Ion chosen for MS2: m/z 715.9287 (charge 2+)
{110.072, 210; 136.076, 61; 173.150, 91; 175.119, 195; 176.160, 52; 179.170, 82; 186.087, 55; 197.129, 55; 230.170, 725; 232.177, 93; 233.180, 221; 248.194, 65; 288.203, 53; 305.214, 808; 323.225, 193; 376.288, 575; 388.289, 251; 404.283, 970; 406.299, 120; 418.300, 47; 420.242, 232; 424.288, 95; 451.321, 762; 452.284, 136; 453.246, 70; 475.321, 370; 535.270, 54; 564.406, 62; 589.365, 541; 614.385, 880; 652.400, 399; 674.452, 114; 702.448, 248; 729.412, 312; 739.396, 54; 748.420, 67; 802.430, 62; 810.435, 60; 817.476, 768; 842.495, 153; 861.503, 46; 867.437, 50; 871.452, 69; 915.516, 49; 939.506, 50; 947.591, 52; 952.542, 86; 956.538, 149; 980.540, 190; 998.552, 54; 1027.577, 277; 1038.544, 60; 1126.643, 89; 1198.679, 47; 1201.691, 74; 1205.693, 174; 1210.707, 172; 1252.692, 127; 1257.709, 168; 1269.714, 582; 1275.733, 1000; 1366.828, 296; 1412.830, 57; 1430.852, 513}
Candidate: [TMTpro]-VANLDYK[TMTpro] (near certain)
Precursor mass error: +0.2 ppm
Intensity explained: 53%
Source protein: Heterogeneous nuclear ribonucleoprotein M (HNRNPM, P52272)
Protein positions: 208-214
Peptide ends: one end was not made by the enzyme
Residues whose order the peaks leave open: none
Annotated peaks: 404.283 = b1; 614.385 = y2; 305.214 = tag ion; 817.476 = b5; 451.321 = y1; 376.288 = a1; 589.365 = b3; 1430.852 = prec; 475.321 = b2; 729.412 = y3; 1027.577 = y6; 702.448 = b4; 980.540 = b6; 842.495 = y4; 956.538 = y5; 674.452 = a4; 952.542 = a6; 136.076 = imm Y; 186.087 = int(AN); 939.506 = y5-NH3

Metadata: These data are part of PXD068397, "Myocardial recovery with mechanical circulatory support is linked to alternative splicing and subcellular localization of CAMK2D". Sample species: Homo sapiens. The digestion used trypsin. Instrument of acquisition: Q Exactive HF-X. Processing: isotope clusters collapsed and converted to charge 1; other peaks left as measured.